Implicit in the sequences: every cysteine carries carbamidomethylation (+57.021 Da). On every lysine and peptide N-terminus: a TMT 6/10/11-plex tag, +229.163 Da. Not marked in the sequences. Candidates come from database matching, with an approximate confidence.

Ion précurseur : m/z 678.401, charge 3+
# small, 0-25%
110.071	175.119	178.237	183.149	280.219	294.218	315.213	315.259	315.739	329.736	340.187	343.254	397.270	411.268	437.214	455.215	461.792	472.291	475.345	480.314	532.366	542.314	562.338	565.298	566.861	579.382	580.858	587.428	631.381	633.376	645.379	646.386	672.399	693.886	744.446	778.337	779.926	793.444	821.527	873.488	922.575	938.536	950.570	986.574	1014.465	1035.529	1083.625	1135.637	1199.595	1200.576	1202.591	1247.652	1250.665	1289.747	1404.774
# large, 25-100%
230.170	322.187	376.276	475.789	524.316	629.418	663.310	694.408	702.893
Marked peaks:
y(1)	376.276
y(2)	475.345
y(3)	532.366
y(4)	629.418
y(4)^2	315.213
y(5)	744.446
y(6)	873.488
y(7)	986.574
y(8)	1083.625
y(8)^2	542.314
b(1)	587.428
b(1)^2	294.218
b(2)^2	329.736
b(3)	821.527
b(3)^2	411.268
b(4)	950.570
b(4)^2	475.789
b(5)^2	524.316
b(6)^2	580.858
b(7)	1289.747
b(7)^2	645.379
b(8)	1404.774
b(8)^2	702.893
b(10)^2	779.926
b(8)-H2O^2	693.886
a(4)	922.575
parent-H2O^3	672.399
int EPL	340.187
int PLED	455.215
tag ion	230.170
Proposed sequence: KAYEPLEDPGVK - 99%
Calculated monoisotopic mass: 2032.1813 Da
Bonds covered: 11 of 11
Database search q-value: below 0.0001
Protein's organism: Felis catus
Observed mass: 2032.181 Da

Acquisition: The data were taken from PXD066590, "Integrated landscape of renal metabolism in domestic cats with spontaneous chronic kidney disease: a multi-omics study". The sample was prepared from Felis catus. Sample details: material: kidney medulla. Proteins were digested with trypsin. Tandem mass spectra were obtained on Orbitrap Fusion Lumos.